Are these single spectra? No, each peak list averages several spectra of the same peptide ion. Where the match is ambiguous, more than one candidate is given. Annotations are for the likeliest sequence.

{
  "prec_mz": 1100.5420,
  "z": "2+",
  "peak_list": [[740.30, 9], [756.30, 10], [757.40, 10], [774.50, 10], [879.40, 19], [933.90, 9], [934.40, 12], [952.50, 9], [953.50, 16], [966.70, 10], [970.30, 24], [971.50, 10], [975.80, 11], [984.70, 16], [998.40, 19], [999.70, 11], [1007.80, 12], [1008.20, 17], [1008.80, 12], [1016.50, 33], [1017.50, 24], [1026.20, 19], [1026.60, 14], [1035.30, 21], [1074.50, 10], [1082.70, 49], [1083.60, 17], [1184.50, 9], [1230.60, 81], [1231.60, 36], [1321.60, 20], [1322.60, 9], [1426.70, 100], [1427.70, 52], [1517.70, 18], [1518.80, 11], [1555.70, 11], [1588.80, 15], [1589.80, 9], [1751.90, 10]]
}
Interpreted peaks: 879.40 y8 | 1016.50 y9 +H | 1230.60 y11 +TL | 1426.70 y13 +PV | 1555.70 y14 +E | 970.30 b9 | 1184.50 b11 +TL | 1321.60 b12 +H | 1517.70 b14 +PV | 1588.80 b15 +A | 1751.90 b16 +Y | 933.90 b17^2 +D | 756.30 b7-18 | 757.40 b7-17 | 952.50 b9-18 | 953.50 b9-17 | 998.40 y9-18 or y18-18^2 | 1017.50 y9 isotope | 1231.60 y11 isotope | 1322.60 b12 isotope | 1427.70 y13 isotope | 1518.80 b14 isotope | 1589.80 b15 isotope
Leading candidate: VSTENNEPVTLHPVAYDTTI
Est. probability: 99%
Modifications: none | Bonds covered: 9 of 19 | Residues whose order the peaks leave open: V1-N6, P8-V9, T10-L11, P13-V14, T18-I20

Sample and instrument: The analysed material came from Schizosaccharomyces pombe. MS/MS fragmentation: CID. MS2 resolution: low (0.5 m/z tolerance).